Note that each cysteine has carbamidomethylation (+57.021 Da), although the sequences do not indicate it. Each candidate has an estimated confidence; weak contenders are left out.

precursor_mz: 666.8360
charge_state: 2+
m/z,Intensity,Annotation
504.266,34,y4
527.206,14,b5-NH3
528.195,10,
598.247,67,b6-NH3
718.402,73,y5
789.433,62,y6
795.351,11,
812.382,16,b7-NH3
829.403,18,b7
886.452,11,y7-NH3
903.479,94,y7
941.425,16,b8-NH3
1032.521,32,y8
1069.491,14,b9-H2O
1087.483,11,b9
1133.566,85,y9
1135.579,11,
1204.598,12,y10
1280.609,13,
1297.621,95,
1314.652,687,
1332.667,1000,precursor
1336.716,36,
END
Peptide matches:
#1 QATENAK(hib)EEVK [90%]
Theoretical neutral mass: 1331.6569 Da
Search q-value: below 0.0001

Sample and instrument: Organism(s): Mus musculus. Conditions of this sample: material: kidney. The digesting enzyme was trypsin. Recorded on timsTOF Pro. Charge deconvolution was applied to those fragments whose charge was readable.